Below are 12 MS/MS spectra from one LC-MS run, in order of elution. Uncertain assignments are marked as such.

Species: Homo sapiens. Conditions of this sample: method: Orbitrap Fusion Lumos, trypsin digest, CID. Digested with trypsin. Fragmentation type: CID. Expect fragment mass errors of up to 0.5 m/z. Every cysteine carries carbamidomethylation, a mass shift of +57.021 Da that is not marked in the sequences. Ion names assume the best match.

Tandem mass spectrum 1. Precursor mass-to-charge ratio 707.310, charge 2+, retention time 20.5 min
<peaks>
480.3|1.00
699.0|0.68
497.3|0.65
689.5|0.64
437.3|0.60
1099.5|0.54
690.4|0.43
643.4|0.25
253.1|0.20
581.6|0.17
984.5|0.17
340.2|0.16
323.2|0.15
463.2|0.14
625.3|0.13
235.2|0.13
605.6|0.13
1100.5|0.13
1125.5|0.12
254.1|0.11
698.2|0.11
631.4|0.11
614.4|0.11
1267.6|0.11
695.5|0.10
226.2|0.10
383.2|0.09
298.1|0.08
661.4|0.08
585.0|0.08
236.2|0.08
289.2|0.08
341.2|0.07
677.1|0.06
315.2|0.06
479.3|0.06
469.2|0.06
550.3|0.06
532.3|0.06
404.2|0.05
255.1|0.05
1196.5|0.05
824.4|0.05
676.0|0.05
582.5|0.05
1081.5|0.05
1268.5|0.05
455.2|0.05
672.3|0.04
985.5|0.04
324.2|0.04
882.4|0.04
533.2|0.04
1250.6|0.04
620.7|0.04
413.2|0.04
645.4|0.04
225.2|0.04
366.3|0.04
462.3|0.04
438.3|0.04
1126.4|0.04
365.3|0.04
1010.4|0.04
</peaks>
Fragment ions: 289.2 (y3+); 404.2 (y4+); 532.3 (y5+); 695.5 (y6+); 824.4 (y7+); 984.5 (y8+); 1099.5 (y9+); 550.3 (y9++); 614.4 (y10++); 315.2 (b2+); 882.4 (b6+); 1010.4 (b7+); 1125.5 (b8+); 1196.5 (b9+); 1267.6 (b10+); 1081.5 (y9-H2O+); 298.1 (b2-NH3+); 413.2 (b3-NH3+); 1250.6 (b10-NH3+); 698.2 (p-H2O++); 985.5 (y8+ 13C); 1100.5 (y9+ 13C); 1126.4 (b8+ 13C); 1268.5 (b10+ 13C)
Match: WQDCEYKDAAK, probability 99%
Calculated monoisotopic mass: 1412.6031 Da; Cleavages seen: 10 of 10; Species: Homo sapiens; Precursor neutral mass: 1412.605 Da; Order taken from the database: none

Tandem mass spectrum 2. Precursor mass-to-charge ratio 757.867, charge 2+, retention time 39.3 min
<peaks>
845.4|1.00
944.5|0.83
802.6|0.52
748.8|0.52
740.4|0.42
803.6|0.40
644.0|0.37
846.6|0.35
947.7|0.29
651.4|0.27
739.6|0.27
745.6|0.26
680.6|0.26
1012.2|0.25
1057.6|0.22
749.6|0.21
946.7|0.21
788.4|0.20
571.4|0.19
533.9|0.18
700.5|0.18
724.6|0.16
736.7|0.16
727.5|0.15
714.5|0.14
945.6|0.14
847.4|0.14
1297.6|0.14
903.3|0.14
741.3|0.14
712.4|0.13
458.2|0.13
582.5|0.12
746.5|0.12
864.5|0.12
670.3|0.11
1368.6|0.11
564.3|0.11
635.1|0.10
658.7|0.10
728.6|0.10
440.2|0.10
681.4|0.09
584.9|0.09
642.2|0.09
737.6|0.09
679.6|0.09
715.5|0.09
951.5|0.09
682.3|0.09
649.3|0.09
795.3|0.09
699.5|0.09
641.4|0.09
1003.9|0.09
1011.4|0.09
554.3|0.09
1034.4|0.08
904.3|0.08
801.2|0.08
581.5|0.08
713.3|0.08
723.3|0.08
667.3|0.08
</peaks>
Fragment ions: 564.3 (y5+); 651.4 (y6+); 788.4 (y7+); 845.4 (y8+); 944.5 (y9+); 1057.6 (y10+); 644.0 (y12++); 700.5 (y13++); 458.2 (b4+); 571.4 (b5+); 670.3 (b6+); 727.5 (b7+); 864.5 (b8+); 951.5 (b9+); 1297.6 (b12+); 1368.6 (b13+); 440.2 (b4-H2O+); 554.3 (b5-NH3+); 748.8 (p-H2O++); 846.6 (y8+ 13C); 945.6 (y9+ 13C)
Match: N(deam)ITQIVGHSGCEAK, probability 95%
Calculated monoisotopic mass: 1513.7195 Da; Cleavages seen: 10 of 13; Species: Homo sapiens; Precursor neutral mass: 1513.719 Da; Order taken from the database: T3-Q4, G10-E12

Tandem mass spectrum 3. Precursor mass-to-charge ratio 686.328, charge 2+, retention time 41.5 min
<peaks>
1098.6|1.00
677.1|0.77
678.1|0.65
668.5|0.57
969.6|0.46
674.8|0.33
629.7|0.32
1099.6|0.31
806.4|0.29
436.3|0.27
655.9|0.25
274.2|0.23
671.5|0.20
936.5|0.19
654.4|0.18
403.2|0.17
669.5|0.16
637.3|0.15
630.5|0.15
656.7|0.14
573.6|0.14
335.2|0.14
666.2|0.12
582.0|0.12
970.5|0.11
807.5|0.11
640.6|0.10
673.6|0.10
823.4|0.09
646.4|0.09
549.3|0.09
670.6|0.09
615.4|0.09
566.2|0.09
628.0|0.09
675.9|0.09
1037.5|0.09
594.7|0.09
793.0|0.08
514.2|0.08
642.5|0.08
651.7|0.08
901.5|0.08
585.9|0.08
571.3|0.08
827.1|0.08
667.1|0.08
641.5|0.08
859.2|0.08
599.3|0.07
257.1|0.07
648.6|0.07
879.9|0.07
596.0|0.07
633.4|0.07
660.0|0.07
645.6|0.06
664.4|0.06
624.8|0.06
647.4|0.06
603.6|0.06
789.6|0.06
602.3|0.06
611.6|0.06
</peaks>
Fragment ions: 335.2 (y3+); 436.3 (y4+); 549.3 (y5+); 806.4 (y7+); 969.6 (y8+); 1098.6 (y9+); 629.7 (y10++); 274.2 (b2+); 403.2 (b3+); 566.2 (b4+); 823.4 (b6+); 936.5 (b7+); 1037.5 (b8+); 257.1 (b2-NH3+); 677.1 (p-H2O++); 807.5 (y7+ 13C); 970.5 (y8+ 13C); 1099.6 (y9+ 13C)
Match: LCEYQELTSTK, probability 99%
Calculated monoisotopic mass: 1370.6388 Da; Cleavages seen: 7 of 10; Species: Homo sapiens; Precursor neutral mass: 1370.641 Da; Order taken from the database: Q5-E6, S9-K11

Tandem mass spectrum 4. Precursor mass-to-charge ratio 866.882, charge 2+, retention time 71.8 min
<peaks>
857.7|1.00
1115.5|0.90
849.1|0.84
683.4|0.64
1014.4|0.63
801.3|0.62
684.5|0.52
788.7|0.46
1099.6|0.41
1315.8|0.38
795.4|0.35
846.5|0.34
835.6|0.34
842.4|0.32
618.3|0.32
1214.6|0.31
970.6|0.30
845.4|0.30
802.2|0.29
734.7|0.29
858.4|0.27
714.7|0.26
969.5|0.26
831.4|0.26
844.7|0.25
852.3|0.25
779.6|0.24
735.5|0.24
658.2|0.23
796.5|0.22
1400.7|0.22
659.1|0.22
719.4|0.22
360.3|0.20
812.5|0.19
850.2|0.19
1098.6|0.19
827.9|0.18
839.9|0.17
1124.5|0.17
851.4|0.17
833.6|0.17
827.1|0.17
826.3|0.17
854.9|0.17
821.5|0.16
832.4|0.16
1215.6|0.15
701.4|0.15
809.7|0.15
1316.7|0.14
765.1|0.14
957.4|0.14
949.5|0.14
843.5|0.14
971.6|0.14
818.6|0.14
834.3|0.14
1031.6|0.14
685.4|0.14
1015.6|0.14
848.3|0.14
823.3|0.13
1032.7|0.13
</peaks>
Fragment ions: 842.4 (y7+); 957.4 (y8+); 1014.4 (y9+); 1115.5 (y10+); 1214.6 (y11+); 1400.7 (y12+); 765.1 (y13++); 618.3 (b5+); 719.4 (b6+); 701.4 (b6-H2O+); 857.7 (p-H2O++); 843.5 (y7+ 13C); 1015.6 (y9+ 13C); 1215.6 (y11+ 13C)
Match: GFQWVTGDNN(deam)TSYSR, probability 55%; or GFQWVTGDN(deam)NTSYSR, probability 40%
Species: Homo sapiens; Precursor neutral mass: 1731.749 Da

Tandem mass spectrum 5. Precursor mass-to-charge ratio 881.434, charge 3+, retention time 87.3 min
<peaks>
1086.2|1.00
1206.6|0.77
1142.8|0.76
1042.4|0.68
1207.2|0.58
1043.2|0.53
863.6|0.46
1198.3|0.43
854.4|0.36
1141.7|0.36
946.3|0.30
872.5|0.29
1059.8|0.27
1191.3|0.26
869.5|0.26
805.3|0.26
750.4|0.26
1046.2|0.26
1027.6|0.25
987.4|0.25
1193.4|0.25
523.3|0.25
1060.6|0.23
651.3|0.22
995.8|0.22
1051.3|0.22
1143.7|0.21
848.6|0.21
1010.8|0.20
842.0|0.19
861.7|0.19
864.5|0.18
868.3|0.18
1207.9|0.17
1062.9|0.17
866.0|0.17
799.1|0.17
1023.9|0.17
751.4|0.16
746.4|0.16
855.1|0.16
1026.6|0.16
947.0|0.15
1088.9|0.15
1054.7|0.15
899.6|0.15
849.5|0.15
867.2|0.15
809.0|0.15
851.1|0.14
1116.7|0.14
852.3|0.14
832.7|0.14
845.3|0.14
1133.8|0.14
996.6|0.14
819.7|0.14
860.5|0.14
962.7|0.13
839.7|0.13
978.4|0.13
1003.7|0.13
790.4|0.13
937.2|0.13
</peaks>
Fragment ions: 523.3 (y4+); 1027.6 (y8+); 1042.4 (y17++); 1086.2 (y18++); 1206.6 (y20++); 750.4 (b13++); 946.3 (b16++); 995.8 (b17++); 1142.8 (y19++ or y9+)
Match: TQQLSPEVERETTDYLVQ(deam)GYQR picked at isotope +1, probability 35%; or TQQ(deam)LSPEVERETTDYLVQGYQR picked at isotope +1, probability 5%
Precursor neutral mass: 2641.280 Da (M+1 peak)

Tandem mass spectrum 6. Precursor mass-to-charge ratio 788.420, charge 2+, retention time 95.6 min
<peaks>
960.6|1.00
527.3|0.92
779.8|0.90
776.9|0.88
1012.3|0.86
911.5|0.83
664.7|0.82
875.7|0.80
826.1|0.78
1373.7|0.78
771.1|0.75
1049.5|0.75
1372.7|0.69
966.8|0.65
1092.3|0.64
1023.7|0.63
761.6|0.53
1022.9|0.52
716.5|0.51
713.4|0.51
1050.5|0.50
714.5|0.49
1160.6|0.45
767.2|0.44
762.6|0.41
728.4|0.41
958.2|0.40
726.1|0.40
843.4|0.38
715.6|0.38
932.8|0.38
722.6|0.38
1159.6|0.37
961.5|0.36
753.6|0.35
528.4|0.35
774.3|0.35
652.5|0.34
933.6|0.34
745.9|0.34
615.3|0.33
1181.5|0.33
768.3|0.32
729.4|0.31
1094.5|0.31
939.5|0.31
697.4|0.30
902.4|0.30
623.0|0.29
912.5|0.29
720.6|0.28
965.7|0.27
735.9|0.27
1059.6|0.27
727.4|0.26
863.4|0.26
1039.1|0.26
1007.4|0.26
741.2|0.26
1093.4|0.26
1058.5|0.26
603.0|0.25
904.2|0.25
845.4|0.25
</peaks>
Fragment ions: 527.3 (y5+); 713.4 (y7+); 1058.5 (y10+); 1159.6 (y11+); 863.4 (b8+); 1049.5 (b10+); 1372.7 (b13+); 845.4 (b8-H2O+); 902.4 (b9-H2O+); 779.8 (p-H2O++); 528.4 (y5+ 13C); 1050.5 (b10+ 13C)
Match: GVFITN(deam)ETGQ(deam)PLIGK, probability 65%
Precursor neutral mass: 1574.825 Da

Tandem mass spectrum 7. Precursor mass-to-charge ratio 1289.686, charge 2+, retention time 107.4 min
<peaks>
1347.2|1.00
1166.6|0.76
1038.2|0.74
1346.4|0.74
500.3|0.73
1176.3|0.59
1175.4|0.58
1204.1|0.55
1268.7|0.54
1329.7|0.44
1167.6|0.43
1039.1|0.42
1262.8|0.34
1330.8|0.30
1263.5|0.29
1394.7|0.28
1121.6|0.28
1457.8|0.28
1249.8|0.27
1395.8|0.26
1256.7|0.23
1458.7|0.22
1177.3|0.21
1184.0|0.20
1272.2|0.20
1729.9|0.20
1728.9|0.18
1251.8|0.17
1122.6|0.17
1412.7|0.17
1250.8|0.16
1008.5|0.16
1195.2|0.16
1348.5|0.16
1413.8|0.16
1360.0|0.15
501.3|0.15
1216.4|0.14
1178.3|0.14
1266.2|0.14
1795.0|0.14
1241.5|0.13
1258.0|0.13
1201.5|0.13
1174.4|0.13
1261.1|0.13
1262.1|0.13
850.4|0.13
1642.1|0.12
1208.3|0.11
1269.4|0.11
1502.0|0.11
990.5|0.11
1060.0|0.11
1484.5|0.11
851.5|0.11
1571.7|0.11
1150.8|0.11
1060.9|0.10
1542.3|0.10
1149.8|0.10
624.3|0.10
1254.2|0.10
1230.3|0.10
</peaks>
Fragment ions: 500.3 (y4+); 1166.6 (y11+); 1329.7 (y12+); 1457.8 (y13+); 1642.1 (y15+); 1728.9 (y16+); 1204.1 (y22++); 624.3 (b6+); 850.4 (b8+); 1008.5 (b10+); 1121.6 (b11+); 1249.8 (b12+); 1412.7 (b13+); 990.5 (b10-H2O+); 1394.7 (b13-H2O+); 501.3 (y4+ 13C); 1122.6 (b11+ 13C); 1167.6 (y11+ 13C); 1250.8 (b12+ 13C); 1330.8 (y12+ 13C); 1413.8 (b13+ 13C); 1458.7 (y13+ 13C); 1729.9 (y16+ 13C)
Match: GNN(deam)SHILLSALKYPANVAVDPVER, probability 55%; or GN(deam)NSHILLSALKYPANVAVDPVER, probability 30%
Species: Homo sapiens; Precursor neutral mass: 2577.357 Da

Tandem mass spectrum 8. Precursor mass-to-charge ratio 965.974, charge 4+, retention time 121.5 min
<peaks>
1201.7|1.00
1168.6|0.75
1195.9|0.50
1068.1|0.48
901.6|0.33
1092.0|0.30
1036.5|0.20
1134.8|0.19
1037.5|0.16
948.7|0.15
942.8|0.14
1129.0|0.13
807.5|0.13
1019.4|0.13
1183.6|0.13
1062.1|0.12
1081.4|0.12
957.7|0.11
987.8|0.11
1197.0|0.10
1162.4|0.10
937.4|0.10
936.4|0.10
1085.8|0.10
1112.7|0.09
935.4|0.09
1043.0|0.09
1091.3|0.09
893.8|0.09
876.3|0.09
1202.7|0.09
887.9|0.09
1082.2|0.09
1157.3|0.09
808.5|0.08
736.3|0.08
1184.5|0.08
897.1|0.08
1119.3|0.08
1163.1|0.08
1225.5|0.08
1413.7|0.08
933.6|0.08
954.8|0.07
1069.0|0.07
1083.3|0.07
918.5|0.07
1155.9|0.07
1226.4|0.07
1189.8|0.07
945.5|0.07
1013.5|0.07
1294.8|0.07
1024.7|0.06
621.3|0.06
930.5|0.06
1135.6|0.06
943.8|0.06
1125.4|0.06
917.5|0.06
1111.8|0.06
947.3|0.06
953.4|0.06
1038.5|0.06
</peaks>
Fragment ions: 621.3 (y5+); 736.3 (y6+); 807.5 (y7+); 935.4 (y8+); 1036.5 (y9+); 1183.6 (y10+); 1091.3 (y29+++); 1024.7 (b9+); 1081.4 (b10+); 1125.4 (b20++); 1168.6 (b21++); 1225.5 (b22++); 893.8 (b24+++); 942.8 (b25+++); 1157.3 (b31+++); 917.5 (y8-H2O+); 918.5 (y8-NH3+); 808.5 (y7+ 13C); 1037.5 (y9+ 13C); 1184.5 (y10+ 13C)
Match: FIVTEAPQ(deam)HGYLLNLDKGNHSITQFTQADIDDMK, probability 40%; or FIVTEAPQHGYLLN(deam)LDKGNHSITQFTQADIDDMK, probability 15%; or FIVTEAPQHGYLLNLDKGN(deam)HSITQFTQADIDDMK, probability 10%; or FIVTEAPQHGYLLNLDKGNHSITQ(deam)FTQADIDDMK, probability 5%
Precursor neutral mass: 3859.867 Da

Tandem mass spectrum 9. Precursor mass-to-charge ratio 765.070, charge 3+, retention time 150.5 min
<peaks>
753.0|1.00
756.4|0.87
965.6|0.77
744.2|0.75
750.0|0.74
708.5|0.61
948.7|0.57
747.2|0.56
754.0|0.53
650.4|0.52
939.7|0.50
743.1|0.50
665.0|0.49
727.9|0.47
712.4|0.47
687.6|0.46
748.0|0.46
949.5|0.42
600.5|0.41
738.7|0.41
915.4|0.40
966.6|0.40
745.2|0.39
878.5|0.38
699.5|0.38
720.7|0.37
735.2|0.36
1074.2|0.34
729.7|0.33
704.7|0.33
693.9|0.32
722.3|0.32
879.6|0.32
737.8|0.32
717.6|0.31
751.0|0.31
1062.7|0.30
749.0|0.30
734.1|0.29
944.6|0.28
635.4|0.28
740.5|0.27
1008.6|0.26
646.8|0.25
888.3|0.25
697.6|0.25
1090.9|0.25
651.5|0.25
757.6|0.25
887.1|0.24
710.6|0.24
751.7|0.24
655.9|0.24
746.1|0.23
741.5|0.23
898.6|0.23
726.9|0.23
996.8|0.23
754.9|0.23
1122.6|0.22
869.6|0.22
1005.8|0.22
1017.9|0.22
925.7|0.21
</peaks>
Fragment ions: 650.4 (y5+); 878.5 (y7+); 965.6 (y8+); 1005.8 (y17++); 1090.9 (y19++); 600.5 (b11++); 665.0 (b12++); 1017.9 (b18++); 1074.2 (b19++); 1008.6 (b18-H2O++); 655.9 (y11++ or b12-H2O++); 708.5 (b13++ or y18+++); 651.5 (y5+ 13C); 966.6 (y8+ 13C)
Match: IGLLDRVTN(deam)DTESDINYLLK, probability 75%; or IGLLDR(cit)VTNDTESDINYLLK, probability 10%
Species: Homo sapiens; Precursor neutral mass: 2292.188 Da

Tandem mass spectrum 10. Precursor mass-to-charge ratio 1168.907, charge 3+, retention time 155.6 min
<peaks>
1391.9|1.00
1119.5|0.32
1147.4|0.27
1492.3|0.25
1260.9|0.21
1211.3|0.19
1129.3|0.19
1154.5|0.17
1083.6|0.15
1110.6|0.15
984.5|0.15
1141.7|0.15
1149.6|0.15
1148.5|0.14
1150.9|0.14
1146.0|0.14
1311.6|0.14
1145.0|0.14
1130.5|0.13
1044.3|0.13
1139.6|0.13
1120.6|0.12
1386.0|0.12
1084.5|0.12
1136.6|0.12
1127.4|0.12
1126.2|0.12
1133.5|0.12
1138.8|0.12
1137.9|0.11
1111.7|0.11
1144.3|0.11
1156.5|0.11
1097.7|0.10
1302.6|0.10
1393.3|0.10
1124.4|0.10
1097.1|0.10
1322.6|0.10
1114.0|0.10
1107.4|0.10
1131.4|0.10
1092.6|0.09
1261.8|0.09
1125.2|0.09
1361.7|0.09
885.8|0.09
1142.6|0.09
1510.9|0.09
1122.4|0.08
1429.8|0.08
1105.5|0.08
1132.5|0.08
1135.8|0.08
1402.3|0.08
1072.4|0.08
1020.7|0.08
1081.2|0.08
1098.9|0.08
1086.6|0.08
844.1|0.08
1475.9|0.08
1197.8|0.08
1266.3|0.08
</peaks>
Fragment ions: 984.5 (y9+); 1083.6 (y10+); 1311.6 (y12+); 1119.5 (y20++); 844.1 (b14++); 1097.1 (b18++); 1154.5 (b19++); 1211.3 (b20++); 1260.9 (b21++); 1361.7 (b23++); 1510.9 (b26++); 1084.5 (y10+ 13C)
Match: FLFPRPDQQHSVAYTFEEDIVTTVQASYSK picked at isotope +1, probability 45%; or FLFPRPDQQ(deam)HSVAYTFEEDIVTTVQASYSK, probability 5%; or FLFPRPDQ(deam)QHSVAYTFEEDIVTTVQASYSK, probability 5%
Precursor neutral mass: 3503.699 Da (M+1 peak)

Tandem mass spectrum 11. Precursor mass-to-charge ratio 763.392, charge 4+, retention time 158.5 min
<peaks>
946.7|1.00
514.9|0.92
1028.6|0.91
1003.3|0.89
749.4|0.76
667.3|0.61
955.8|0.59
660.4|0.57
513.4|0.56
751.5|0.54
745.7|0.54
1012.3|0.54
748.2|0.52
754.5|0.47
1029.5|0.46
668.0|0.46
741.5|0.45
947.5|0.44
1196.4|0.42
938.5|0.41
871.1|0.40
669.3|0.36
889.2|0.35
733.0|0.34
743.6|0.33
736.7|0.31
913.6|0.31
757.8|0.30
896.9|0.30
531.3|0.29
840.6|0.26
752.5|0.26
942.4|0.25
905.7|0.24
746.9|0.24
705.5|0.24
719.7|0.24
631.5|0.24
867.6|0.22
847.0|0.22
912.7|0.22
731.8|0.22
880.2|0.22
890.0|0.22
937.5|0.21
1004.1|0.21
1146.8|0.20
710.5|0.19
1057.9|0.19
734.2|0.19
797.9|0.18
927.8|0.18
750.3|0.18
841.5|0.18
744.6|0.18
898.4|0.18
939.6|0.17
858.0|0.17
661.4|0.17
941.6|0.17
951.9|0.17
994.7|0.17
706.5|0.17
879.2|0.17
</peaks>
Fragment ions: 513.4 (y5+); 660.4 (y6+); 1028.6 (y10+); 912.7 (y25+++); 840.6 (b15++); 955.8 (b17++); 1012.3 (b18++); 1146.8 (b21++); 1196.4 (b22++); 942.4 (b9-NH3+); 941.6 (y26+++ or b9-H2O+); 661.4 (y6+ 13C); 1029.5 (y10+ 13C)
Match: N(deam)LSSLESVQLDHNQLETLPGDVFGALPR, probability 65%; or NLSSLESVQLDHN(deam)QLETLPGDVFGALPR, probability 5%; or NLSSLESVQ(deam)LDHNQLETLPGDVFGALPR, probability 5%
Precursor neutral mass: 3049.539 Da

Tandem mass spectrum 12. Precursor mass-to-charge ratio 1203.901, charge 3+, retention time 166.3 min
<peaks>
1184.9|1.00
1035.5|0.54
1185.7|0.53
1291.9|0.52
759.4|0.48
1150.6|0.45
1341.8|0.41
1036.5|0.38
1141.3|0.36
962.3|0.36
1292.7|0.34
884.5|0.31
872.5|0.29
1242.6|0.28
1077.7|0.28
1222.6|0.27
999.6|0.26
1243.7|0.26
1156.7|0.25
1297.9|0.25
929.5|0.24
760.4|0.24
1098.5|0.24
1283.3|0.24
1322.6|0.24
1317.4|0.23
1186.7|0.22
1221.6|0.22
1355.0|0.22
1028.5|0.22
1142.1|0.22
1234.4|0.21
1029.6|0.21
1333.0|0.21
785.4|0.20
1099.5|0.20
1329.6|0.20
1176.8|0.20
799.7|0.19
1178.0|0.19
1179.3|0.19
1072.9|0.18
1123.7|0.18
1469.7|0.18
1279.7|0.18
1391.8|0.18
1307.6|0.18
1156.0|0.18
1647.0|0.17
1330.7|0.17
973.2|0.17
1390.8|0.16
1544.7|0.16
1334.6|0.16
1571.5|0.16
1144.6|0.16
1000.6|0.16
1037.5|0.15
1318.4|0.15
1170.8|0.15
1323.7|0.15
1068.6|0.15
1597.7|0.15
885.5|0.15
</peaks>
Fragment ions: 759.4 (y6+); 872.5 (y7+); 1035.5 (y8+); 1221.6 (y9+); 1322.6 (y10+); 1469.7 (y11+); 1597.7 (y12+); 962.3 (y15++); 1141.3 (y18++); 1184.9 (y19++); 1234.4 (y20++); 1291.9 (y21++); 1390.8 (y23++); 929.5 (b8+); 1028.5 (b9+); 1242.6 (b11+); 1329.6 (b12+); 1144.6 (b20++); 1544.7 (a14+); 760.4 (y6+ 13C); 1036.5 (y8+ 13C); 1243.7 (b11+ 13C); 1323.7 (y10+ 13C); 1330.7 (b12+ 13C)
Match: (carb)-TPEVTCVVVDVSQDDPEVQFTWYINNEQVR, probability 35%
Precursor neutral mass: 3608.681 Da